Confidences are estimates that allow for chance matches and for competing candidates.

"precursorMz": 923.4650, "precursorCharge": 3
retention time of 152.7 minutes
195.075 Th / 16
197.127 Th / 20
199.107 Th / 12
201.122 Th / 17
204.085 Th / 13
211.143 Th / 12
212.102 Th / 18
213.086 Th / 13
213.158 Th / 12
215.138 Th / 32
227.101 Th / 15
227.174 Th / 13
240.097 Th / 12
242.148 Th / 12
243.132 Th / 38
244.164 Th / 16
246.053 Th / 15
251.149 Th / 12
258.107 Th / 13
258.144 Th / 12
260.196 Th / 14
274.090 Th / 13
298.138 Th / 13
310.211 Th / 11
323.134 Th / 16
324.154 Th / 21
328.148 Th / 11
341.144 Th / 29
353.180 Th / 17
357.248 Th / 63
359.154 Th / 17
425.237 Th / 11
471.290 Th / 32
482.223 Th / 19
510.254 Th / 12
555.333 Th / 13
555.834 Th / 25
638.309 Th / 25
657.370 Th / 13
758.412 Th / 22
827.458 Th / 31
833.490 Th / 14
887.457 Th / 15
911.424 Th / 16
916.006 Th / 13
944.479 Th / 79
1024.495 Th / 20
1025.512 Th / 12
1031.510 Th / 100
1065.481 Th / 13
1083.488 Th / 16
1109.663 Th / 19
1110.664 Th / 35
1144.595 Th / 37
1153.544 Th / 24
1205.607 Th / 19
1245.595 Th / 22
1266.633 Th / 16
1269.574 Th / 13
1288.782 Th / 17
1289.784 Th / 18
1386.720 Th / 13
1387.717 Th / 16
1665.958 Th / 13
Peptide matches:
1. ETQPPESVQSWIELLSGETWNPLK	0.98
PTMs: none
Molecular formula: C125H190N30O41
Precursor error: +1.0 ppm
Matched intensity: 45%
Bonds covered: 13 of 23
Protein: Golgi phosphoprotein 3 (LOC115592890, A0A671UP43)
Position in protein: 137-160
Species: Sparus aurata
Peak labels:
195.075 Th / 16 "?"
197.127 Th / 20 "?"
199.107 Th / 12 "?"
201.122 Th / 17 "?"
204.085 Th / 13 "?"
211.143 Th / 12 "?"
212.102 Th / 18 "?"
213.086 Th / 13 "b_2-18"
213.158 Th / 12 "?"
215.138 Th / 32 "?"
227.101 Th / 15 "?"
227.174 Th / 13 "?"
240.097 Th / 12 "?"
242.148 Th / 12 "?"
243.132 Th / 38 "?"
244.164 Th / 16 "?"
246.053 Th / 15 "?"
251.149 Th / 12 "?"
258.107 Th / 13 "?"
258.144 Th / 12 "int LSG"
260.196 Th / 14 "y_2"
274.090 Th / 13 "?"
298.138 Th / 13 "?"
310.211 Th / 11 "?"
323.134 Th / 16 "?"
324.154 Th / 21 "int PPE"
328.148 Th / 11 "?"
341.144 Th / 29 "b_3-18"
353.180 Th / 17 "?"
357.248 Th / 63 "y_3"
359.154 Th / 17 "b_3"
425.237 Th / 11 "?"
471.290 Th / 32 "y_4"
482.223 Th / 19 "?"
510.254 Th / 12 "int PPESV"
555.333 Th / 13 "?"
555.834 Th / 25 "?"
638.309 Th / 25 "int PPESVQ"
657.370 Th / 13 "y_5"
758.412 Th / 22 "y_6"
827.458 Th / 31 "?"
833.490 Th / 14 "?"
887.457 Th / 15 "y_7"
911.424 Th / 16 "?"
916.006 Th / 13 "?"
944.479 Th / 79 "y_8"
1024.495 Th / 20 "?"
1025.512 Th / 12 "?"
1031.510 Th / 100 "y_9"
1065.481 Th / 13 "b_10-18"
1083.488 Th / 16 "b_10"
1109.663 Th / 19 "?"
1110.664 Th / 35 "?"
1144.595 Th / 37 "y_10"
1153.544 Th / 24 "?"
1205.607 Th / 19 "y_21(2+)"
1245.595 Th / 22 "?"
1266.633 Th / 16 "?"
1269.574 Th / 13 "b_11"
1288.782 Th / 17 "?"
1289.784 Th / 18 "?"
1386.720 Th / 13 "y_12"
1387.717 Th / 16 "y_12 isotope"
1665.958 Th / 13 "?"

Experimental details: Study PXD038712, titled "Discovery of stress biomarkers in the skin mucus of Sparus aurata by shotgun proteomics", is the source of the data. Origin (species): Sparus aurata. Sample conditions: material: skin mucus; treatment: hypoxia. Enzyme used for proteolysis: trypsin. Acquisition was done on Q Exactive.